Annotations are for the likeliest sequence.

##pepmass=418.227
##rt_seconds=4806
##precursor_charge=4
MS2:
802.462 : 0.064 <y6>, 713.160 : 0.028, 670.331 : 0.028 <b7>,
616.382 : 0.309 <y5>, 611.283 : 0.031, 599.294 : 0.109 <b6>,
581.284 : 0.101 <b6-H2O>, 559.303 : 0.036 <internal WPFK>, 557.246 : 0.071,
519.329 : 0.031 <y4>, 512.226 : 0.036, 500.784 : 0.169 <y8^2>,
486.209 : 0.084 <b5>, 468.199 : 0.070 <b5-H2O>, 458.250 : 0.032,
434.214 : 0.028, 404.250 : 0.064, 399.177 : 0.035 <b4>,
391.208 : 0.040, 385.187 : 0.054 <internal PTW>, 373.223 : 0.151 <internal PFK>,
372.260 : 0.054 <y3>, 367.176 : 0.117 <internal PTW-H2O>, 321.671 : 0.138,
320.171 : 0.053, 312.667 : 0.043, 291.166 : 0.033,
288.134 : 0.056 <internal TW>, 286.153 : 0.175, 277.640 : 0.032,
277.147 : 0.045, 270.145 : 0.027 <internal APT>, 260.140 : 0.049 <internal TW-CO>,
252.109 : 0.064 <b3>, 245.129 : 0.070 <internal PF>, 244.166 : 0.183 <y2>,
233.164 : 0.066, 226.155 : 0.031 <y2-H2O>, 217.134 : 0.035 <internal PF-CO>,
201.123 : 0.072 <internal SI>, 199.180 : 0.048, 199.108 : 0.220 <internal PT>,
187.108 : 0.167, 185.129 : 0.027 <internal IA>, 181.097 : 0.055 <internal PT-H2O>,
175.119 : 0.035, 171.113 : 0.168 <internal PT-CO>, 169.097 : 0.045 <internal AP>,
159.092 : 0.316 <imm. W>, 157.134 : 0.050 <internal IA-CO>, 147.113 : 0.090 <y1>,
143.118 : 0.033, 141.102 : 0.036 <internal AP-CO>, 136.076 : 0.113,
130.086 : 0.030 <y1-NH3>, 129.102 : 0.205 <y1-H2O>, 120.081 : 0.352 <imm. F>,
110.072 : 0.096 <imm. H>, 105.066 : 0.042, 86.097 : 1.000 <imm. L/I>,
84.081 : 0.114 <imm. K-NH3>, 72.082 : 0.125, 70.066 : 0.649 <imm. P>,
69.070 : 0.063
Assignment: GGHFSIAPTWPFKPK, probability 99%
Bond coverage: 11 of 14; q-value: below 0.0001; Protein match: Glycosyl hydrolase (CNAG_05077, J9VLL9); Position in protein: 75-89; Protein's organism: Cryptococcus neoformans; Stretches of unproven order: G1-H3, P8-T9

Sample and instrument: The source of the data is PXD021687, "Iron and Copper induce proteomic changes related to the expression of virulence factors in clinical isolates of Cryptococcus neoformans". Origin (species): Cryptococcus neoformans VNI. Digestion enzyme: trypsin. The instrument in this experiment was Q Exactive HF.